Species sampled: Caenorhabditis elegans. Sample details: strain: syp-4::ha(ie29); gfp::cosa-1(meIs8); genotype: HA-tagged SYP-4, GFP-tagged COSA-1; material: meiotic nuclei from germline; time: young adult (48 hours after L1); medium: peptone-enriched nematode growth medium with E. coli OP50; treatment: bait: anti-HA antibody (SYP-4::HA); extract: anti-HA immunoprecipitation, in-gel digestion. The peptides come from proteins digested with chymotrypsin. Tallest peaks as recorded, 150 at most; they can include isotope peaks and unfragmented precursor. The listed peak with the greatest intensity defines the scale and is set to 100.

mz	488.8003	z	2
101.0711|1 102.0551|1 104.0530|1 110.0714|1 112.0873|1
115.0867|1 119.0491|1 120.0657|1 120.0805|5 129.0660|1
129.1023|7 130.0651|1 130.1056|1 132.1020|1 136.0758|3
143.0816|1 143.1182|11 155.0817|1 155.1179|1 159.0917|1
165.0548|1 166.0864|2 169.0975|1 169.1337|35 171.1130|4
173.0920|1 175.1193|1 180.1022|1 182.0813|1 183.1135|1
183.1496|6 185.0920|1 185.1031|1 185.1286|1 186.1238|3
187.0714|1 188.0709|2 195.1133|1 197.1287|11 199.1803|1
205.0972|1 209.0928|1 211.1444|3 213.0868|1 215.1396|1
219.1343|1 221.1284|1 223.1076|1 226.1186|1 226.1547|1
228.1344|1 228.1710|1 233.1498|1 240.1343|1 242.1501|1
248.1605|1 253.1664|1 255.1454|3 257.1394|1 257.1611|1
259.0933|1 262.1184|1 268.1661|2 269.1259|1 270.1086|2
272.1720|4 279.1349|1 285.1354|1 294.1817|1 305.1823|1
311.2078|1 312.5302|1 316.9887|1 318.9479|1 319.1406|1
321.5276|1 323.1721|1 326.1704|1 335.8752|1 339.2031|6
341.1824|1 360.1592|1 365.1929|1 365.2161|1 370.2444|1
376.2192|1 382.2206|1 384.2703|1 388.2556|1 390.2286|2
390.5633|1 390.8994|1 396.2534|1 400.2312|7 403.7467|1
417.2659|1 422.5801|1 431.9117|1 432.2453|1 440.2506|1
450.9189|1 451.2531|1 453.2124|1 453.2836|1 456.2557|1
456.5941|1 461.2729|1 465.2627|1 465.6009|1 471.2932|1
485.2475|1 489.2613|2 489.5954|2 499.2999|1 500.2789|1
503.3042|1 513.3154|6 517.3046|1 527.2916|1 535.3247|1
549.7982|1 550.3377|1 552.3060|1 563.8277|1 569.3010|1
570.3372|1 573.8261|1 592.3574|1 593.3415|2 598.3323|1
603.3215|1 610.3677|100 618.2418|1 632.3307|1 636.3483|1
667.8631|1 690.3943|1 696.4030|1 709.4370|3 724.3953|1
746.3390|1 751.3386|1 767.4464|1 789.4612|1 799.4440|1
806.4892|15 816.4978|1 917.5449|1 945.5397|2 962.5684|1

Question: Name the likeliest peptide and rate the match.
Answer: AVPVPIQPR
Conf.: 99%

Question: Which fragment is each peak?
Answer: Q immonium = 101.0711; R-NH3 immonium = 112.0873; a(2) = 143.1182; VP-CO internal = 169.1337; b(2) = 171.1130; y(1) = 175.1193; PI-CO internal = 183.1496; VP internal = 197.1287; PI internal = 211.1444; QP internal = 226.1186; IQ internal = 242.1501; y(2)-NH3 = 255.1454; y(4)^2 = 257.1611; b(3) = 268.1661; y(2) = 272.1720; PVP internal = 294.1817; PIQ internal = 339.2031; y(3)-H2O = 382.2206; y(3) = 400.2312; y(7)^2 = 403.7467; y(8)^2 = 453.2836; y(4) = 513.3154; PVPIQ internal = 535.3247; y(5)-NH3 = 593.3415; y(5) = 610.3677; y(6) = 709.4370; y(7)-NH3 = 789.4612; y(7) = 806.4892

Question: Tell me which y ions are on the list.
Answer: y1, y2, y3, y4, y5, y6, y7 and y8.

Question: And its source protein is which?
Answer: FAD-dependent oxidoreductase domain-containing protein 1 (CELE_M04B2.4, Q21504), residues 353 to 361.

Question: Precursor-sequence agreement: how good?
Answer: theoretical_mz=488.8006; error=-0.5 ppm.

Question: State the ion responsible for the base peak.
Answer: The peak at m/z 610.3677 is assigned to y(5), which represents the last 5 residues (PIQPR), charge 1+.